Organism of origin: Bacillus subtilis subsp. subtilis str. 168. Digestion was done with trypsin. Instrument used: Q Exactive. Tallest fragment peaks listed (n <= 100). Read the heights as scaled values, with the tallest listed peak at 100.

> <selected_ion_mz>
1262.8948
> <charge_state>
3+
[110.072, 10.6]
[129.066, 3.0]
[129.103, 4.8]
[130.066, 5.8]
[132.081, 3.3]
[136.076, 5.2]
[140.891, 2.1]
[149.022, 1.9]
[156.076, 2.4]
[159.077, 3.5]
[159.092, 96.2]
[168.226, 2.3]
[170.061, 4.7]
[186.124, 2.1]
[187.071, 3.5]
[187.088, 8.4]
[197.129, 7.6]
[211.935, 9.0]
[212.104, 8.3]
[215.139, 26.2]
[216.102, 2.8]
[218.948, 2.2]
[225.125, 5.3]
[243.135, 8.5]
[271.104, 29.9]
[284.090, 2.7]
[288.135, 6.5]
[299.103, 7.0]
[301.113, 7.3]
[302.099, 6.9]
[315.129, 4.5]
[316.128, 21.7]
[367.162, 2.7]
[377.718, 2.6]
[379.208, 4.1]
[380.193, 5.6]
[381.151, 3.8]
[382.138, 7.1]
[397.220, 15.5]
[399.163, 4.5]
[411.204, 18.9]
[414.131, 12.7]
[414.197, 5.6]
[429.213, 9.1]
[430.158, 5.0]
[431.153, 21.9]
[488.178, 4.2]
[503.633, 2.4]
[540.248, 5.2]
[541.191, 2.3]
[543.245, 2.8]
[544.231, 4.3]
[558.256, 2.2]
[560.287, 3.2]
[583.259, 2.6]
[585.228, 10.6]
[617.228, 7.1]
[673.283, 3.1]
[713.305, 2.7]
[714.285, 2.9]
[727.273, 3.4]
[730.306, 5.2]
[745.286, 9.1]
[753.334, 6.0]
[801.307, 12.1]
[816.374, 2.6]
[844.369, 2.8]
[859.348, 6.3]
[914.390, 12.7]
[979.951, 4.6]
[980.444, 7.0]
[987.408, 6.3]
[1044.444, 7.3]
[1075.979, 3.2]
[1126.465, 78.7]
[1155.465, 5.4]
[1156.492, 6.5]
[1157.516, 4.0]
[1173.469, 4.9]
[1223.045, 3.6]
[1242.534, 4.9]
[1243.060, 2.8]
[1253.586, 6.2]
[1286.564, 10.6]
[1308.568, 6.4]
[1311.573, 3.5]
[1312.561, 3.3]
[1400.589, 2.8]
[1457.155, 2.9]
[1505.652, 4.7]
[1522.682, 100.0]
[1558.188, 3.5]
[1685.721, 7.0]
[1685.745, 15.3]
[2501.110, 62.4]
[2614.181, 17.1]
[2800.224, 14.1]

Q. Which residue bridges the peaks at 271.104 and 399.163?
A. gap=128.059; residue=glutamine (Q); residue mass=128.059

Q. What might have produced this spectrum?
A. EIWEDGEQWIGDQLETTAYPNGKPDLSEGEQHD (confidence 99%)

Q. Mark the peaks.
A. y2+ at 271.104, y3+ at 399.163, y5+ at 585.228, y7+ at 801.307, y8+ at 914.390, y10+ at 1126.465, y12+ at 1311.573, y14+ at 1522.682, y15+ at 1685.745, y18++ at 979.951, y23+ at 2501.110, y24+ at 2614.181, b2+ at 243.135, b3+ at 429.213, b4+ at 558.256, b5+ at 673.283, b6+ at 730.306, b7+ at 859.348, b8+ at 987.408, b9+ at 1173.469, b10+ at 1286.564, y3-H2O+ at 381.151, y3-NH3+ at 382.138, y14-NH3+ at 1505.652, y14-NH3++ at 753.334, y23-NH3++ at 1242.534, b2-H2O+ at 225.125, b3-H2O+ at 411.204, b4-H2O+ at 540.248, b9-H2O+ at 1155.465, a2+ at 215.139, GE-CO internal at 159.077, GK internal at 186.124, GE internal at 187.071, PN internal at 212.104, EDG-H2O internal at 284.090, WE-CO internal at 288.135, GDQ internal at 301.113, EDG internal at 302.099, GEQ internal at 315.129, WE internal at 316.128, PNGK internal at 397.220, IGDQ internal at 414.197, DGEQ internal at 430.158, WED internal at 431.153, WEDG internal at 488.178, H immonium at 110.072, Y immonium at 136.076, W immonium at 159.092, y18++ 13C at 980.444